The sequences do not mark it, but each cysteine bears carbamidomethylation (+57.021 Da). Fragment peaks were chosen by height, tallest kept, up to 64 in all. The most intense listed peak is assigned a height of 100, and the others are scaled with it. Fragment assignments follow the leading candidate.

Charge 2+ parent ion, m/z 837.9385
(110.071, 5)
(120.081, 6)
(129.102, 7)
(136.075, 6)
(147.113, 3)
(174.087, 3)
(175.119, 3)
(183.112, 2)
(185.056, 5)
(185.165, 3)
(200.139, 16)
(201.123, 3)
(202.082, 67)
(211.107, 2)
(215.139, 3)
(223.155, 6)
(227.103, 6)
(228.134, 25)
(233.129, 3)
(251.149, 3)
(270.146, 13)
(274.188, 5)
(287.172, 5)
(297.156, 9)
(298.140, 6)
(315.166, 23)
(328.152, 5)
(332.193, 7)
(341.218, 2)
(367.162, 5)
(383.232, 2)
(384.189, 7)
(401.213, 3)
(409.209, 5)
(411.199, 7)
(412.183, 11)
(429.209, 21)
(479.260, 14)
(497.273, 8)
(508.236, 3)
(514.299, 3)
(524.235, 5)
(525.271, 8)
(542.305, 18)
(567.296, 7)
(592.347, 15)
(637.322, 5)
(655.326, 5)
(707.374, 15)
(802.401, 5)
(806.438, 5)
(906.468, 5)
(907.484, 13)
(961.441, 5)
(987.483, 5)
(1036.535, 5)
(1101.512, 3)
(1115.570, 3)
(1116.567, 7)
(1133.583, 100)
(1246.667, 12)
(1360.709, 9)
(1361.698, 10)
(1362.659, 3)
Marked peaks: F immonium (120.081) | y1-H2O (129.102) | y1 (147.113) | a2 (174.087) | TV-H2O internal (183.112) | b2-NH3 (185.056) | NI-CO internal (200.139) | TV internal (201.123) | b2 (202.082) | PE internal (227.103) | NI internal (228.134) | a3 (287.172) | b3-H2O (297.156) | b3-NH3 (298.140) | b3 (315.166) | PET internal (328.152) | y3 (332.193) | INL internal (341.218) | a4 (401.213) | b4-H2O (411.199) | b4-NH3 (412.183) | b4 (429.209) | y4 (479.260) | b5-NH3 (525.271) | y10++ (567.296) | y5 (592.347) | PETVDL internal (655.326) | y6 (707.374) | y7 (806.438) | y8 (907.484) | y9 (1036.535) | y10-H2O (1115.570) | y10-NH3 (1116.567) | y10 (1133.583) | y11 (1246.667) | y12 (1360.709)
Putative peptide: SNINLPETVDLFGQK
Confidence: 99%
Monoisotopic mass: 1673.8625 Da
Precursor error: -0.0 ppm
Share of listed intensity explained: 76%
Backbone bonds with an ion: 12 of 14
Taxon: Solanum lycopersicum
Residues whose order the peaks leave open: S1-N2, G13-Q14

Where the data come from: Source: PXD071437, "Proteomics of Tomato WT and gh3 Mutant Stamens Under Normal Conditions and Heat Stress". The sample under study is from Solanum lycopersicum. Sample conditions: strain: Micro-Tom; material: stamens from 10 mm floral buds. Digestion of the proteins employed trypsin. Measured on Q Exactive.